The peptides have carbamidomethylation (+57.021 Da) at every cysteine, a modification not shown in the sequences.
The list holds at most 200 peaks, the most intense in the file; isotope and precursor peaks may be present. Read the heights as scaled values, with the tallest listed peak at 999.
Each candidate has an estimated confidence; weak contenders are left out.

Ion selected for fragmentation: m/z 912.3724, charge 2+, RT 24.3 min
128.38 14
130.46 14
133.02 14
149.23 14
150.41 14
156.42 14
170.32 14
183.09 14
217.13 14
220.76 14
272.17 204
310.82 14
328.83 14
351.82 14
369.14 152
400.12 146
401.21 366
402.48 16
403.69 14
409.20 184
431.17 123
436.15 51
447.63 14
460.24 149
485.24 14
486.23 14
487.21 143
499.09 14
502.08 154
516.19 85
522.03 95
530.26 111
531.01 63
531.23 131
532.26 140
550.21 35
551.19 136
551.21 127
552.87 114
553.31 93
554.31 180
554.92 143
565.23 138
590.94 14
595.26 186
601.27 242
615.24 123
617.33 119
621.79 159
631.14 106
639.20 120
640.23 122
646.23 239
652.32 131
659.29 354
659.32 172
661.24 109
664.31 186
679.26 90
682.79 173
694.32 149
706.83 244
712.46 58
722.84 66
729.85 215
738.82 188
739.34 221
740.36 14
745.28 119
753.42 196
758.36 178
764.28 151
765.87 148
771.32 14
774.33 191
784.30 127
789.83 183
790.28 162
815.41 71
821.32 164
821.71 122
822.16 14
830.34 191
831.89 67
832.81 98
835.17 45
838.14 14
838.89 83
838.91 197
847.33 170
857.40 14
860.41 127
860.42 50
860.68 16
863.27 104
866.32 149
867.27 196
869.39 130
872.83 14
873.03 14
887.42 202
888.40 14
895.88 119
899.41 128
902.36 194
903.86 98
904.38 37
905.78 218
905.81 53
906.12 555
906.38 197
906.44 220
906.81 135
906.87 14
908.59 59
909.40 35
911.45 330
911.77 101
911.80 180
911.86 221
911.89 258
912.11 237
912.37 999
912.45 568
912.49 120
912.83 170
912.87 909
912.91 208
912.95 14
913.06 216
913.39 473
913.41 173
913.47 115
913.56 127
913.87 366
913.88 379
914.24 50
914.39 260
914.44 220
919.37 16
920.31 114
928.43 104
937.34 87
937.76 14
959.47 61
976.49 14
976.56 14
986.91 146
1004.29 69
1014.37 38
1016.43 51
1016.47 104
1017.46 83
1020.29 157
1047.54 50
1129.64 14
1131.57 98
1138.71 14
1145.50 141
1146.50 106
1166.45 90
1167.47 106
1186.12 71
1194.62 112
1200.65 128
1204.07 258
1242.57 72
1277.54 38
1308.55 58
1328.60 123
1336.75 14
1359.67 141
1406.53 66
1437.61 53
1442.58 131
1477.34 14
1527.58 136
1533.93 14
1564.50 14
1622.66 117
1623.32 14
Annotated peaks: y2 +PR 272.17; y3 +E 401.21; y4 +E 530.26; y5 +E 659.29; y6 +V 758.36; y7 +E 887.42; y8 +E 1016.47; y9 +E 1145.50; y10 +Y 1308.55; y11 +E 1437.61; b4 516.19; b5 +Y 679.26; b7 +EE 937.34; y6-H2O 740.36; y7-H2O 869.39; y12-H2O^2 774.33; b3-H2O 369.14; b5-H2O 661.24; b6-H2O 790.28; b7-NH3 920.31; b11-NH3 1406.53; precursor-NH3^2 903.86; precursor^2 912.37; y9 isotope 1146.50
Putative peptide: EEQEYEEEVEEEPR
Confidence: secure
Other possibilities: none close
Mods: none; Chemical formula: C75H110N18O35; Explained intensity: 18%; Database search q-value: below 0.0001; From protein: Band 4.1-like protein 2 (EPB41L2, O43491); Location: 769-782; Precursor neutral mass: 1822.730 Da; Order taken from the database: E1-Q3, P13-R14

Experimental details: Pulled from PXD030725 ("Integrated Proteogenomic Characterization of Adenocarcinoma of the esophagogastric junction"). The sample derives from Homo sapiens. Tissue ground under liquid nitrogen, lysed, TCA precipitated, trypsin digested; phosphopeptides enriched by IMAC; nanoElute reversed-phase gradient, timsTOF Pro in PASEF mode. Digestion of the proteins employed trypsin.